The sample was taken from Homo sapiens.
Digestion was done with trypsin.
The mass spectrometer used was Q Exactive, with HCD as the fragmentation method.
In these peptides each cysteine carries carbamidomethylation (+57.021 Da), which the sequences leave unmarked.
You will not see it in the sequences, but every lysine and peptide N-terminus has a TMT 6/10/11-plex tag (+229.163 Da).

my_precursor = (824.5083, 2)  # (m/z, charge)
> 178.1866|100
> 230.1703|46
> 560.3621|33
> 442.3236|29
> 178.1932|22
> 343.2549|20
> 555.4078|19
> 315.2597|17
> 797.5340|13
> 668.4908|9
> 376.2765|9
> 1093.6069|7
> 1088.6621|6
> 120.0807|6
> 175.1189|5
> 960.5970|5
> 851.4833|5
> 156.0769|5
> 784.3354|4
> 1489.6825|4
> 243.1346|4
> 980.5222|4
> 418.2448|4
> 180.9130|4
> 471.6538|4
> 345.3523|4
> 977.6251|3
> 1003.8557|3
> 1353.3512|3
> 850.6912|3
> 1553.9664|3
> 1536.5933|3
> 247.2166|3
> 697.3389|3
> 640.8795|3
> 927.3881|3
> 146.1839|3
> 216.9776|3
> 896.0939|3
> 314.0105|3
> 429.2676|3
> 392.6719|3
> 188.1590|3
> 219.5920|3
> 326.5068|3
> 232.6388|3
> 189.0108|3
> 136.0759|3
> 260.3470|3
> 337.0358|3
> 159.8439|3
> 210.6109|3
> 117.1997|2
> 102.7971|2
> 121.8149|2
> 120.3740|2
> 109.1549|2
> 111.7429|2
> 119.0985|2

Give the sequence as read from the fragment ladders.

The precursor's neutral mass is 1647.002 Da, given m/z 824.5083 and charge 2+.

y fragments, read from the C-terminus, starting with one water and one proton (19.018):
y1 376.2765: +357.2587 = K(+229.16)
y3 560.3621: +184.0856 = a gap, perhaps P + S
y5 851.4833: +291.1212 = a gap, perhaps Q + Y
y6 980.5222: +129.0389 = E
y7 1093.6069: +113.0847 = L/I
Difference between MH+ and the last y ion: 554.40 = a stretch that the mass alone does not identify

In the b series, reading runs from the N-terminus and begins at a proton (1.007):
b1 343.2549: +342.2476 = L/I with the terminal +229.16
b2 442.3236: +99.0687 = V
b3 555.4078: +113.0842 = L/I
b4 668.4908: +113.0830 = L/I
b5 797.5340: +129.0432 = E
b6 960.5970: +163.0630 = Y
b7 1088.6621: +128.0651 = Q
Subtracting water and the last b ion from MH+: 541.34 = a stretch that the mass alone does not identify

Putting the steps together: LVLLEYQ(184.0856 Da)K. This is not a full sequence. Each L may be isoleucine.

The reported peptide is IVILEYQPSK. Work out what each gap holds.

The gap of 184.0856 is PS, calculated 184.085.
Calculated mass 1647.001 Da; observed 1647.002 Da.

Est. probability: 99%
Interpreted peaks:
376.2765: y1
560.3621: y3
851.4833: y5
980.5222: y6
1093.6069: y7
343.2549: b1
442.3236: b2
555.4078: b3
668.4908: b4
797.5340: b5
960.5970: b6
1088.6621: b7
315.2597: a1
136.0759: imm Y
230.1703: intact tag